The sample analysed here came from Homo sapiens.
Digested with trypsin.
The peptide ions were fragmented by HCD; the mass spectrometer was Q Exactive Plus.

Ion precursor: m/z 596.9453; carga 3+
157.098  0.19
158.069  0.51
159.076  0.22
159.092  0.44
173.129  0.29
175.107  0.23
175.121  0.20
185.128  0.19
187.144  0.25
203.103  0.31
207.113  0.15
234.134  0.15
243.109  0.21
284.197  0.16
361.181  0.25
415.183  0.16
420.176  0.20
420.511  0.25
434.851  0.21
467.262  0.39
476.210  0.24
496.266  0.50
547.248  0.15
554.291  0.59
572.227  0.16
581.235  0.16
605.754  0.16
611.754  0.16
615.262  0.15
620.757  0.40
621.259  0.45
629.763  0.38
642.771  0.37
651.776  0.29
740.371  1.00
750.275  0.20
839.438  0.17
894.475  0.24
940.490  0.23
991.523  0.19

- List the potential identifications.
  NQYDNDVTVWSPQGR(+10.01)
Posterior probability: 0.99

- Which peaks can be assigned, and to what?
  159.092: W immonium
185.128: y1
234.134: y4^2+
243.109: b2
467.262: y4
554.291: y5
740.371: y6
750.275: b6
839.438: y7
940.490: y8

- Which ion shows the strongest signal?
  The peak at m/z 740.371 is y6: the last 6 residues (WSPQGR), charge 1+.

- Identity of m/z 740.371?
  m/z 740.371 corresponds to y6, i.e. the last 6 residues (WSPQGR), charge 1+.